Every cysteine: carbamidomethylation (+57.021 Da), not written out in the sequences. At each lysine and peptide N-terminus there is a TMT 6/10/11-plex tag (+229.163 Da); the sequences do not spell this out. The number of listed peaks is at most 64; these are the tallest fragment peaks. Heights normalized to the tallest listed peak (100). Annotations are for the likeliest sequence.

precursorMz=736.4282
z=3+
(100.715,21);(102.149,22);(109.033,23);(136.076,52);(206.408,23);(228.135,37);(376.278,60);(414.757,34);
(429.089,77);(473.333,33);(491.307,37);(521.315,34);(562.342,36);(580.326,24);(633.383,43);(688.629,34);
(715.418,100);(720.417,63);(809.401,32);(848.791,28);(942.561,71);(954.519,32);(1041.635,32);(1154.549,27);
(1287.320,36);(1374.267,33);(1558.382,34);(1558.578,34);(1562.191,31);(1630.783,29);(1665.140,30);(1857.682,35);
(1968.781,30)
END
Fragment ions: 376.278 = y1+ +K; 491.307 = y2+ +D; 562.342 = y3+ +A; 633.383 = y4+ +A; 720.417 = y5+ +S; 954.519 = y7+ +YA; 715.418 = b5+; 942.561 = b7+ +LN; 1041.635 = b8+ +V; 136.076 = imm. Y
Peptide matches:
#1 VTEGVLNVIVYASAADK (0.99)
Formula: C94[13C]8H169N21[15N]2O30 | Calculated monoisotopic mass: 2206.2615 Da | Bond coverage: 9 of 16 | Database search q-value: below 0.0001 | Protein's organism: Rattus norvegicus | Neutral mass: 2206.263 Da | Order not shown by the fragments: V1-V5, L6-N7, I9-V10, Y11-A12

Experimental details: The biological source of the sample is Rattus norvegicus. The sample: strain: INS-1E; material: cell lysate; medium: Krebs-Ringer bicarbonate HEPES buffer; multiplexed conditions: high glucose 16.7 mM and low glucose 2.5 mM at 5, 30 and 60 min. The enzyme used for digestion was trypsin. The instrument in this experiment was LTQ Orbitrap Elite.